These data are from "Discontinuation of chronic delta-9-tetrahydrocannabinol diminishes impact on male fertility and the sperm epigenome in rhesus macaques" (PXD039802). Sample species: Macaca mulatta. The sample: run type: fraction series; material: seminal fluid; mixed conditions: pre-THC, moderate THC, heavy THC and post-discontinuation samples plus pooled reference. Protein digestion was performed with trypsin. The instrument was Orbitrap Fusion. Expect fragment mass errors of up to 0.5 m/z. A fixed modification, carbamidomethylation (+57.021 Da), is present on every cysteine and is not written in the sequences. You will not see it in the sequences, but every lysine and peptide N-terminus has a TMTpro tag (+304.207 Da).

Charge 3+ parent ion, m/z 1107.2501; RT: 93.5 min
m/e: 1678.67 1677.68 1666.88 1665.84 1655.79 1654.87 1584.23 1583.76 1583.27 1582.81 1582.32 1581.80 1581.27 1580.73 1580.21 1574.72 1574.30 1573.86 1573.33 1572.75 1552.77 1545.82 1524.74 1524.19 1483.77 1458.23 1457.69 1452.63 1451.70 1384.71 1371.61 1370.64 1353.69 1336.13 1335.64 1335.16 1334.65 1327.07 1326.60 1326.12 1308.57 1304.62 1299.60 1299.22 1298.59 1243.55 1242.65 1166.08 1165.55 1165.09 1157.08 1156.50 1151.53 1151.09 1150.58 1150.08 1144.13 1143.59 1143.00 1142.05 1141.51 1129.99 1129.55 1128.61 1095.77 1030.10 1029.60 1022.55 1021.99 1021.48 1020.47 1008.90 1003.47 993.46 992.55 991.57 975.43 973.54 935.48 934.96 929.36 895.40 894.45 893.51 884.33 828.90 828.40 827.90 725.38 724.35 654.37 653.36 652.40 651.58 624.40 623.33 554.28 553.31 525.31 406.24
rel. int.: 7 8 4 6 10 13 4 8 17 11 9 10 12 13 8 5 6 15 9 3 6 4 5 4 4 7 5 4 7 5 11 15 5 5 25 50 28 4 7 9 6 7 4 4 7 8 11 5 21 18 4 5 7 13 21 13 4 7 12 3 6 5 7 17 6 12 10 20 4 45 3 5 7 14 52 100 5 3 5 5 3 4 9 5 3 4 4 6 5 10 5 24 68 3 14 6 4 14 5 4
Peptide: TFVPGSQPGEFTLGNIQNHPGLTSYVVR
Certainty: 0.99
Elemental formula: C144[13C]7H232N38[15N]2O44 | Calculated monoisotopic mass: 3318.7322 Da | Error: -1.1 ppm | Cleavages seen: 18 of 27 | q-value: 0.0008 | Residues the ladder does not order: P4-S6, P8-E10, G14-N15, G21-L22, S24-V27
Fragment matches:
623.33,y5
724.35,y6
894.45,y8
991.57,y9
1128.61,y10
1242.65,y11
1370.64,y12
1483.77,y13
1654.87,y15
827.90,y15(2+)
934.96,y17(2+)
1150.58,y21(2+)
1335.16,y25(2+)
1457.69,y27(2+)
406.24,b1
553.31,b2
652.40,b3
893.51,b6
1021.48,b7
1304.62,b10
1451.70,b11
1552.77,b12
1665.84,b13
1165.55,b19(2+)
1573.33,b27(2+)
973.54,y9-18
1353.69,y12-17
525.31,a2
624.40,a3
554.28,b2 iso1
653.36,b3 iso1
725.38,y6 iso1
895.40,y8 iso1
992.55,y9 iso1
1129.55,y10 iso1
1243.55,y11 iso1
1371.61,y12 iso1
1452.63,b11 iso1
1655.79,y15 iso1
1666.88,b13 iso1